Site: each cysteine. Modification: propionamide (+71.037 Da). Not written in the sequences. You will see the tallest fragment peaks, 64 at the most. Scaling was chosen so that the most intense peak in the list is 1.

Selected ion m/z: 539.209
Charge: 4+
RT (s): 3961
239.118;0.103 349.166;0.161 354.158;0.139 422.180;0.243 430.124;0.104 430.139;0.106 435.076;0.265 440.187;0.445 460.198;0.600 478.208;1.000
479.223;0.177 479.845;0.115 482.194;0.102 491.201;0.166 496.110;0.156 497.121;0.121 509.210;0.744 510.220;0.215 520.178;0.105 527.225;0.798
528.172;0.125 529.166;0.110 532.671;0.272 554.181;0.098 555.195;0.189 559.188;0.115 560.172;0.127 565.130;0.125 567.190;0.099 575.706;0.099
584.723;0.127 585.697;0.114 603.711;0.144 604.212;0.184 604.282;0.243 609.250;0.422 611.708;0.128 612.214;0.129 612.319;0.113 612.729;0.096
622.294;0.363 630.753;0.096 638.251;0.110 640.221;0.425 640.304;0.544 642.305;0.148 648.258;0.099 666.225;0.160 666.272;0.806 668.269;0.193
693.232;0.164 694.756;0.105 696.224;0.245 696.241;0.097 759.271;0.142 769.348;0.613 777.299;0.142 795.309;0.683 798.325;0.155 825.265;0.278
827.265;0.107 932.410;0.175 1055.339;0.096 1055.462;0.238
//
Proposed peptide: unknown

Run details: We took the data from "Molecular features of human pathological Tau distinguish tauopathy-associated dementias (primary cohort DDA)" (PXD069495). This sample is of Homo sapiens origin. Experimental condition: material: cerebral cortex; clinical group: Alzheimer disease; extract: sarkosyl-insoluble fraction. Proteolytic enzyme: trypsin. MS/MS acquired on timsTOF Pro.